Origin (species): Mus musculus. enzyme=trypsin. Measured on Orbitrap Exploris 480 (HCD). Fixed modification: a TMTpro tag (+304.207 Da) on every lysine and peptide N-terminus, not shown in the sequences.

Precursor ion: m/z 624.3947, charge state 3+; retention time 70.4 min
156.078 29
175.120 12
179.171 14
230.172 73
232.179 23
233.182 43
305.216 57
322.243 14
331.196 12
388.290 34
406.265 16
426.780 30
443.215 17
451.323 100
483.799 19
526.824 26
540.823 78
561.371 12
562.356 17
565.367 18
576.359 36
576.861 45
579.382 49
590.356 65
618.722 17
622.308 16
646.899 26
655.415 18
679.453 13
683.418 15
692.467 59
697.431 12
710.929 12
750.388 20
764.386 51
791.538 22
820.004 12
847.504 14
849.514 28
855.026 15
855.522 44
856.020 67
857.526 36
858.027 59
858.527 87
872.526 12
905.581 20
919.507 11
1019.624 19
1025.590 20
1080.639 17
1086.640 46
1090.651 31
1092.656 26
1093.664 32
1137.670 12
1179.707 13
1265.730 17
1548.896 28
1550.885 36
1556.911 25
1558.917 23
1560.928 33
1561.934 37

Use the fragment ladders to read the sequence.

Converting the precursor at m/z 624.3947 (3+) to neutral mass gives 1870.162 Da.

With water plus a proton (19.018) as the starting point, the y ladder from the C-terminus reads:
y1 451.323: +432.305 = K(+304.21)
y2 579.382: +128.059 = Q
y3 692.467: +113.085 = L/I
y4 791.538: +99.071 = V
y5 905.581: +114.043 = N
y6 1019.624: +114.043 = N
Delta mass, final y ion to intact peptide (MH+): 851.55 = a gap (could be D + K(+304.21), after taking off the terminal +304.21, in either order)

We read the b series from the N-terminus, starting from a proton (1.007):
b? 1080.639: +1079.632 = an unread stretch
b? 1179.707: +99.068 = V
Subtract the last b ion from the whole peptide (MH+, less water): 673.45 = an unread stretch

That gives [gap 851.55]NNVLQK; these steps do not settle the rest. Any L could be I.

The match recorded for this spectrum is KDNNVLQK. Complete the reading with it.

- (tmtpro)-K(tmtpro)D: calculated 851.536, observed 851.55
The whole peptide comes to 1870.146 Da, against 1870.162 measured.

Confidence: almost certain, 99%
Fragment ions:
305.216  whole tag
426.780  b2++
451.323  y1
483.799  b3++
540.823  b4++
561.371  y2-H2O
562.356  y2-NH3
579.382  y2
590.356  b5++
618.722  prec-NH3+++
646.899  b6++
692.467  y3
710.929  b7++
791.538  y4
905.581  y5
1019.624  y6
1080.639  b4
1179.707  b5